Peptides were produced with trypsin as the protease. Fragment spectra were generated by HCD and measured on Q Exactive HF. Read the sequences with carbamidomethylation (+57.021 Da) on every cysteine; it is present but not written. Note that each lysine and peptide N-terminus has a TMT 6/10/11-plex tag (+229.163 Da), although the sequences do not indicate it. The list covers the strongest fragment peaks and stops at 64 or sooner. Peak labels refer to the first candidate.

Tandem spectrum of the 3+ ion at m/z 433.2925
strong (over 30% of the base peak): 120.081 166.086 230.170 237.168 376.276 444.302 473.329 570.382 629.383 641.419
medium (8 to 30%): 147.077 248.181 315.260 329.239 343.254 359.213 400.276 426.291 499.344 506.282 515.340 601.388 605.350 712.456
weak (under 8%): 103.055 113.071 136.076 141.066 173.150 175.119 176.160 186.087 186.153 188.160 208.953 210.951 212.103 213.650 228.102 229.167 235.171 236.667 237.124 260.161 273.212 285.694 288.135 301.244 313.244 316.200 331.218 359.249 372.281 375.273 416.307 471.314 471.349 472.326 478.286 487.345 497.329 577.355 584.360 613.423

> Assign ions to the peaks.
230.170 is whole tag | 473.329 is y2 | 570.382 is b4 | 376.276 is y1 | 641.419 is b5 | 237.168 is y2++ | 499.344 is b3 | 400.276 is b2 | 329.239 is b1 | 712.456 is b6 | 301.244 is a1 | 471.349 is a3 | 372.281 is a2 | 613.423 is a5 | 359.249 is y1-NH3

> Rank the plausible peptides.
VAVAAALPK
Match probability: 0.99

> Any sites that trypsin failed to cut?
Missed cleavages: none.

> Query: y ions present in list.
y1 and y2.

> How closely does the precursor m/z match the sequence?
Calc. m/z 433.2918, error +1.7 ppm.

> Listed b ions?
b1, b2, b3, b4, b5 and b6.